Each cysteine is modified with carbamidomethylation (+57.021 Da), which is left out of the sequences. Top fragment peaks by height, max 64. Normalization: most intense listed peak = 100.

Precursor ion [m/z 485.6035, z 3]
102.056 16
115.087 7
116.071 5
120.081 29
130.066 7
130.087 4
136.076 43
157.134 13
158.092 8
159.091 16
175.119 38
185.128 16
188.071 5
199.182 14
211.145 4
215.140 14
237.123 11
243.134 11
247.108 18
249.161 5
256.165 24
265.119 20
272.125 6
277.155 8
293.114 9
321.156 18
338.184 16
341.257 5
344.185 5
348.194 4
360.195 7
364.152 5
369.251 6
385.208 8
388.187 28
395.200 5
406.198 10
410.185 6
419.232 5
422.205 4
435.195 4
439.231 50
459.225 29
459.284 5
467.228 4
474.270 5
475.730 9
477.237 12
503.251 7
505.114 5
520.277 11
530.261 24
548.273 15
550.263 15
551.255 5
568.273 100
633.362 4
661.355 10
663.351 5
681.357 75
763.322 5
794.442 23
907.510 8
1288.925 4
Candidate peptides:
1) EYLAALLLETYR | 99%
Modified residues: none | Calculated mass: 1453.7817 Da | Explained intensity: 76% | Bond coverage: 10 of 11 | Precursor neutral mass: 1453.789 Da | Order taken from the database: E1-Y2
Interpreted peaks:
* 175.12 = y1
* 338.18 = y2
* 439.23 = y3
* 568.27 = y4
* 681.36 = y5
* 794.44 = y6
* 293.11 = b2
* 406.20 = b3
* 477.24 = b4
* 548.27 = b5
* 661.36 = b6
* 158.09 = y1-NH3
* 321.16 = y2-NH3
* 422.21 = y3-NH3
* 550.26 = y4-H2O
* 663.35 = y5-H2O
* 388.19 = b3-H2O
* 459.23 = b4-H2O
* 530.26 = b5-H2O
* 102.06 = a1
* 265.12 = a2
* 520.28 = a5
* 633.36 = a6
* 157.13 = internal LA-CO
* 185.13 = internal LA
* 215.14 = internal LE-CO
* 243.13 = internal LE
* 249.16 = internal YL-CO
* 256.17 = internal LAA
* 277.16 = internal YL
* 344.19 = internal LET
* 348.19 = internal YLA
* 369.25 = internal LAAL
* 419.23 = internal YLAA
* 136.08 = Imm-Y

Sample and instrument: Proteolytic enzyme: trypsin. The peptide ions were fragmented by HCD.